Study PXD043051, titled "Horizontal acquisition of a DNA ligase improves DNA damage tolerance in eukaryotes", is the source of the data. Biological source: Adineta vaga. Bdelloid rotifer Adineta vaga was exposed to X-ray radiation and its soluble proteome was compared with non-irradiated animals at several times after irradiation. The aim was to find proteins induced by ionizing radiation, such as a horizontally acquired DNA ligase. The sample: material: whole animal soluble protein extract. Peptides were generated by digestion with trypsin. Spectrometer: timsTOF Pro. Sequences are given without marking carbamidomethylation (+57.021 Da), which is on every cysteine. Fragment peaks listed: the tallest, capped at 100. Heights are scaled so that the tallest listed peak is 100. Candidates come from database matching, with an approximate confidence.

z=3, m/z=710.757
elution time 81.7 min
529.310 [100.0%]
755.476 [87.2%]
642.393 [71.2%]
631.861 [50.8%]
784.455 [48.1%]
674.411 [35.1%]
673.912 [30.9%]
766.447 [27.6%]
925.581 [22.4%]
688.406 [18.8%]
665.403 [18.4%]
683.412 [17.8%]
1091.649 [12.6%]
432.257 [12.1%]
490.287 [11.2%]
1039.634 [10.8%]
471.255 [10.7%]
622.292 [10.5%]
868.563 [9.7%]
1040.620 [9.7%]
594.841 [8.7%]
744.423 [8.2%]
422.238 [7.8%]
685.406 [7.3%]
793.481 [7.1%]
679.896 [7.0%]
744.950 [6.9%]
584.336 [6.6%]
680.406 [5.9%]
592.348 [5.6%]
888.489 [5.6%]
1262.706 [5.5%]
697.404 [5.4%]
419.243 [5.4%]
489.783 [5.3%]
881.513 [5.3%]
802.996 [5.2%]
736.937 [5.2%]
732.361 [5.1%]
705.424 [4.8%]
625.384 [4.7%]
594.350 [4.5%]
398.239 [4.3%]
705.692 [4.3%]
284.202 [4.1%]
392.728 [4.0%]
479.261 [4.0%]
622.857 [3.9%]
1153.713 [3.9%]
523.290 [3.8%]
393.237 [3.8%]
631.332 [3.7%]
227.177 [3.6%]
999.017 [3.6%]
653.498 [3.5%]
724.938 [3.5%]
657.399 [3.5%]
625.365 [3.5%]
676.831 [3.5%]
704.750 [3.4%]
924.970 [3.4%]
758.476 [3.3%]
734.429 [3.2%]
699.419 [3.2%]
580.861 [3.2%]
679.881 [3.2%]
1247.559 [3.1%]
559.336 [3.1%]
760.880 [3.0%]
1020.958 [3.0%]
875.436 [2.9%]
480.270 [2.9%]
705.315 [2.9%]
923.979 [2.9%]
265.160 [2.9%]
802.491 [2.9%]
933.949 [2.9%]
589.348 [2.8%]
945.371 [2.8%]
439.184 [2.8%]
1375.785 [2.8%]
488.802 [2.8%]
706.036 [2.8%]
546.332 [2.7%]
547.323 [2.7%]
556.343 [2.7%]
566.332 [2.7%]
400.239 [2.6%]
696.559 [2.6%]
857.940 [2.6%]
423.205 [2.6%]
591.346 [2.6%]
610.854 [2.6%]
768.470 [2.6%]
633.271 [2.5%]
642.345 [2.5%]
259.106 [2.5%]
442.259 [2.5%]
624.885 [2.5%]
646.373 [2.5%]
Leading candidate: KGGVELVTPPLNGLILPGVTR
Probability: 99%
Competing matches: nothing close
Intensity explained: 74%
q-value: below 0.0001
Residues whose order the peaks leave open: K1-E5, G18-R21
Annotated peaks: 529.310 is y5+, 755.476 is y7+, 642.393 is y6+, 631.861 is b13++, 784.455 is b8+, 674.411 is y13++ isotope, 673.912 is y13++, 766.447 is b8-H2O+, 925.581 is y9+, 688.406 is b14++, 665.403 is b7-H2O+, 683.412 is b7+, 1091.649 is b11+, 432.257 is y4+, 1039.634 is y10+, 471.255 is b5+, 868.563 is y8+, 594.841 is b12-NH3++, 422.238 is internal PPLN, 744.950 is b15++, 584.336 is b6+, 592.348 is internal PPLNGL, 1262.706 is b13+, 489.783 is b10++, 881.513 is b9+, 625.384 is y12++, 594.350 is b12-H2O++, 398.239 is internal LNGL, 392.728 is b8++, 479.261 is internal PPLNG, 622.857 is b13-H2O++, 227.177 is internal LI, 625.365 is y6-NH3+, 704.750 is precursor-H2O+++, 679.881 is b14-NH3++, 265.160 is y5++, 1375.785 is b14+, 546.332 is b11++, 556.343 is a6+, 566.332 is b6-H2O+